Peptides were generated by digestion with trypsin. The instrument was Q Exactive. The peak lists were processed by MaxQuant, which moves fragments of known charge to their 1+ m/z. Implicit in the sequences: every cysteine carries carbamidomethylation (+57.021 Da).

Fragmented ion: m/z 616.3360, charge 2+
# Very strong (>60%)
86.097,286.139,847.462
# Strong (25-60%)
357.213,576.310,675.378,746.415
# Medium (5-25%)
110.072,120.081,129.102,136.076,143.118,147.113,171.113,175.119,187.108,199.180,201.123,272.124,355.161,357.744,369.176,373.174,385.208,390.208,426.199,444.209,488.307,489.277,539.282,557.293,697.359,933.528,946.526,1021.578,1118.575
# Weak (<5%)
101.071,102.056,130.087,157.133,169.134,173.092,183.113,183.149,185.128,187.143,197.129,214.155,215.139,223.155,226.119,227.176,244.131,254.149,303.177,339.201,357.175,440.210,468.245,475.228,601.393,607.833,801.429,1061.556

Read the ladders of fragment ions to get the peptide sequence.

The precursor m/z of 616.3360 at charge 2+ translates to a neutral mass of 1230.657 Da.

y ladder (C-terminus first), start = water + proton (19.018):
y1 175.119: +156.101 = R
y? 303.177: +128.058 = a gap consistent with Q, or A + G
y? 390.208: +87.031 = S
y? 489.277: +99.069 = V
y? 576.310: +87.033 = S
y? 675.378: +99.068 = V
y? 746.415: +71.037 = A
y? 847.462: +101.047 = T
y? 946.526: +99.064 = V
y? 1061.556: +115.030 = D
y? 1118.575: +57.019 = G
Taking the last y ion from MH+ leaves 113.09 = L/I

For the b series, read from the N-terminus and start from a proton (1.007):
b2 171.113: +170.106 = a gap consistent with A + V, or G + L/I
b3 286.139: +115.026 = D
b4 385.208: +99.069 = V
b6 557.293: +172.085 = a gap consistent with A + T

Putting the steps together: LGDVTAVSVS[128.058 Da]R. This is not a full sequence. L stands for leucine or isoleucine, which have the same mass.

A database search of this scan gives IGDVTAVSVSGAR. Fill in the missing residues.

128.058 Da is GA, whose residues add up to 128.059.
Calculated mass 1230.657 Da; observed 1230.657 Da.

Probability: 0.99
Marked peaks: 86.097 is L/I immonium; 143.118 is a2; 171.113 is b2; 173.092 is int. TA; 175.119 is y1; 183.113 is int. VT-H2O; 187.108 is int. VS; 201.123 is int. VT; 226.119 is int. VSG-H2O; 244.131 is int. VSG; 272.124 is int. GDV; 286.139 is b3; 303.177 is y3; 357.213 is a4; 373.174 is int. GDVT; 385.208 is b4; 390.208 is y4; 468.245 is b5-H2O; 489.277 is y5; 539.282 is b6-H2O; 557.293 is b6; 576.310 is y6; 675.378 is y7; 746.415 is y8; 847.462 is y9; 946.526 is y10; 1061.556 is y11; 1118.575 is y12